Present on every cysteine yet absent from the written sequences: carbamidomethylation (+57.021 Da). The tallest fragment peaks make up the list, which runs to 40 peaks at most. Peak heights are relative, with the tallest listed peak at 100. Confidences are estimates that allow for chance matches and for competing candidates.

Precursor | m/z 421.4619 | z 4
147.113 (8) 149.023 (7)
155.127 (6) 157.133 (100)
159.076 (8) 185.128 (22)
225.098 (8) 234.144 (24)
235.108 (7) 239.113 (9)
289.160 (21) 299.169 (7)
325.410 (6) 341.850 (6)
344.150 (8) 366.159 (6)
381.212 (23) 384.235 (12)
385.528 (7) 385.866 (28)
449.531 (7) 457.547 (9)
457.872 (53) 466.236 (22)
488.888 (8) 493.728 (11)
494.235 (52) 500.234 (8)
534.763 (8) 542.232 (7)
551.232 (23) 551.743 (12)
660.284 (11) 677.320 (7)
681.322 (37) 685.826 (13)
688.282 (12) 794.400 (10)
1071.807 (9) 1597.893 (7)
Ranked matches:
* AIQGGTSHHLGQN(deam)FSK [leaning]
* AIQGGTSHHLGQ(deam)NFSK [doubtful]
Protein: Bifunctional glutamate/proline--tRNA ligase (EPRS1, P07814)
Residues: 1235-1250
Protein's organism: Homo sapiens
Peaks accounted for under the best match:
m/z 157.133: a2
m/z 681.322: y6
m/z 234.144: y2
m/z 381.212: y3
m/z 466.236: y8^2
m/z 185.128: b2
m/z 685.826: y13^2
m/z 794.400: y7
m/z 457.547: y13^3
m/z 225.098: internal SH
m/z 159.076: internal GT
m/z 147.113: y1
m/z 500.234: y14^3
m/z 534.763: y9^2
m/z 677.320: y13-NH3^2
m/z 299.169: internal IQG
m/z 235.108: internal FS

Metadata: Sample: Homo sapiens. Sample details: strain: U2OS; material: whole cell lysate; method: SILAC (light vs heavy arginine), Q Exactive Top10 DDA. Digestion: trypsin. Fragmentation: HCD.